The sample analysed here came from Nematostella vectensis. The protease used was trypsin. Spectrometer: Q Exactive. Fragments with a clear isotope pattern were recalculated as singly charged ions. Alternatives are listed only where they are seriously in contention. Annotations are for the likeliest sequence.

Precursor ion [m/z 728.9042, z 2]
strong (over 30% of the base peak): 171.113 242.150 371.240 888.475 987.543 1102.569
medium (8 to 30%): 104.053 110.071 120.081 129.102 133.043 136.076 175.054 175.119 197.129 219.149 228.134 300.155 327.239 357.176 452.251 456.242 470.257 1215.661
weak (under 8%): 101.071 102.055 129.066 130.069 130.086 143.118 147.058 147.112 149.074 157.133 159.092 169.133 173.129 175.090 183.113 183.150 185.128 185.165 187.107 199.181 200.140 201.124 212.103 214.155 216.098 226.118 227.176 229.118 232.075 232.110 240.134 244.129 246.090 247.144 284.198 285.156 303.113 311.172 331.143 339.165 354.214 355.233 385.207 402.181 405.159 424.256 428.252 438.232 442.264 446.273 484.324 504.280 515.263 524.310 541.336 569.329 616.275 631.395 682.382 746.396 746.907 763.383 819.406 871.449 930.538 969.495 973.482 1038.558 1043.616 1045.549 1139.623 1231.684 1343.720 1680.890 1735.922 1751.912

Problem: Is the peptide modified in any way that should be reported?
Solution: Yes. The peptide carries the following: carbamidomethylation on C7.

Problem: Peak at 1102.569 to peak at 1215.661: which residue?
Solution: The separation is 113.092, consistent with leucine or isoleucine (L/I) at residue mass 113.084.

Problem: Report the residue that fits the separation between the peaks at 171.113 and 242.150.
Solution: Gap 71.037: alanine (A), residue mass 71.037.

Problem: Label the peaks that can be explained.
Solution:
int GA-CO 101.071
Imm-F 120.081
int GA 129.066
Imm-C(cam) 133.043
a2 143.118
int AL-CO 157.133
int PV-CO 169.133
b2 171.113
y1 175.119
int AL 185.128
int PV 197.129
int LD-CO 201.124
a3 214.155
int LD 229.118
b3 242.150
int ALD 300.155
a4 327.239
y3-NH3 354.214
b4 355.233
int GALD 357.176
y3 371.240
int C[Carbamidomethyl]PF 405.159
a5 442.264
b5-H2O 452.251
b5 470.257
y4 484.324
a6 541.336
b6 569.329
y5 631.395
y7-NH3 871.449
y7 888.475
b9 973.482
y8 987.543
y9 1102.569
y10 1215.661
y12 1343.720

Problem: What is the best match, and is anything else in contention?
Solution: LGALDVC[Carbamidomethyl]PFIPVR
Match confidence: 0.99